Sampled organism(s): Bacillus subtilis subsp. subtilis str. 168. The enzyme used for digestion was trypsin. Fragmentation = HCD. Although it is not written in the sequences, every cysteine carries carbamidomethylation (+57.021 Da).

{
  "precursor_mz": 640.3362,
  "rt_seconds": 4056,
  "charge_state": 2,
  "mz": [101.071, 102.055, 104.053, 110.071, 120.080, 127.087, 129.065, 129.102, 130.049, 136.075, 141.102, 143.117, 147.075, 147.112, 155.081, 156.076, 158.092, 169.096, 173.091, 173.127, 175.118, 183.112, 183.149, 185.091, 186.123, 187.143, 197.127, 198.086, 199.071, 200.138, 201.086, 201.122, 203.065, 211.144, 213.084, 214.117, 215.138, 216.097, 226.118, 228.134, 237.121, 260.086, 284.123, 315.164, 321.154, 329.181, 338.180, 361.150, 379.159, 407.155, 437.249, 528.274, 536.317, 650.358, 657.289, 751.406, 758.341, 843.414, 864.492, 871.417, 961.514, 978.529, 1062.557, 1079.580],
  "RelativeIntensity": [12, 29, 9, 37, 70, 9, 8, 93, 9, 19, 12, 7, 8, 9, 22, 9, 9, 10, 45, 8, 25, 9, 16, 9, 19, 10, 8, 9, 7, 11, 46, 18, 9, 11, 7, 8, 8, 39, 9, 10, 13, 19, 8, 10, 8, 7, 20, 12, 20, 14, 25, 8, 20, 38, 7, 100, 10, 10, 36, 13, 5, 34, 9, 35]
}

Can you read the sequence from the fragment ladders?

The precursor, m/z 640.3362 with charge state 2+, has neutral mass 1278.658 Da.

Here is the y series, read from the C-terminus and starting from water plus a proton (19.018):
y1 175.118: +156.100 = R
y2 338.180: +163.062 = Y
y3 437.249: +99.069 = V
y4 536.317: +99.068 = V
y5 650.358: +114.041 = N
y6 751.406: +101.048 = T
y7 864.492: +113.086 = L/I
y8 978.529: +114.037 = N
y9 1079.580: +101.051 = T
From the last y ion to the intact peptide (MH+): 200.09 = a gap consistent with A + E

b ladder, read from the N-terminal end, beginning with a proton (1.007):
b2 201.086: +200.079 = a gap consistent with A + E
b(n) 843.414: +642.328 = an unresolved gap
What is left from the last b ion to MH+ less water: 418.24 = an unresolved gap

Sequence with mass gaps: [200.079 Da]TNLTNVVYR. Mass does not tell L from I, so L stands for either.

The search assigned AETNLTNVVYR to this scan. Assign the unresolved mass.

Gap 200.079 -> AE (200.080)
Whole peptide: calculated 1278.657 Da, measured 1278.658.

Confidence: very high, 99%
Peak identities:
102.055,imm(E)
136.075,imm(Y)
158.092,y1-NH3
173.091,a2
175.118,y1
186.123,int(NV-CO)
187.143,int(LT-CO)
197.127,int(LT-H2O)
198.086,int(TN-H2O)
200.138,int(NL-CO)
201.086,b2
214.117,int(NV)
215.138,int(LT)
216.097,int(TN)
228.134,int(NL)
284.123,b3-H2O
315.164,int(TNV)
321.154,y2-NH3
329.181,int(TNL)
338.180,y2
437.249,y3
536.317,y4
650.358,y5
751.406,y6
843.414,b8
864.492,y7
961.514,y8-NH3
978.529,y8
1062.557,y9-NH3
1079.580,y9